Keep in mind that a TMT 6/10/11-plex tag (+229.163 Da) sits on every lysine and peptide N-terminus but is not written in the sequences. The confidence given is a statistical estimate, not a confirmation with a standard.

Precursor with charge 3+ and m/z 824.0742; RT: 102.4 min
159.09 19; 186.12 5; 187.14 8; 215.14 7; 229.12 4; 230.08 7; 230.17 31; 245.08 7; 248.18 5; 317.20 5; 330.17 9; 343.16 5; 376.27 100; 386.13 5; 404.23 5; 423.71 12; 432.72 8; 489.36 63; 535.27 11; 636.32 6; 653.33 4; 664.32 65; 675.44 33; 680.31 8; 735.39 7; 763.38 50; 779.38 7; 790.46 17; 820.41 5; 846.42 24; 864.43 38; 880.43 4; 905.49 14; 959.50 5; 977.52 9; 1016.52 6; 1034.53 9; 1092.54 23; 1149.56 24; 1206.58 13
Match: SSMEVTLDNVDEDDW(ox)IK (confidence 50%); or SSM(ox)EVTLDNVDEDDWIK (confidence 45%)
Same sequence; the site is what is uncertain.
Measured neutral mass: 2469.201 Da
Matched peaks (best match): [(376.27, "y1"), (664.32, "b4"), (489.36, "y2"), (763.38, "b5"), (864.43, "b6"), (230.17, "tag ion"), (846.42, "b6-H2O"), (1092.54, "b8"), (159.09, "immonium W"), (1206.58, "b9"), (535.27, "b3"), (330.17, "internal-EVT"), (977.52, "b7"), (187.14, "internal-TL-CO"), (230.08, "internal-DN"), (245.08, "internal-DE"), (735.39, "a5"), (215.14, "internal-TL"), (636.32, "a4"), (343.16, "internal-LDN"), (404.23, "b2"), (959.50, "b7-H2O"), (317.20, "b1"), (229.12, "internal-EV")]

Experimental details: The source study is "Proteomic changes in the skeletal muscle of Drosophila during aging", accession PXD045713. Source species: Drosophila melanogaster. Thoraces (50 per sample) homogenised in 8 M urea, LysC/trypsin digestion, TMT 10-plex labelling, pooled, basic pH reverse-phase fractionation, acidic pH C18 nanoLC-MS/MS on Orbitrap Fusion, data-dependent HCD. Peptides were generated by digestion with trypsin. MS/MS on Orbitrap Fusion, fragmentation by HCD.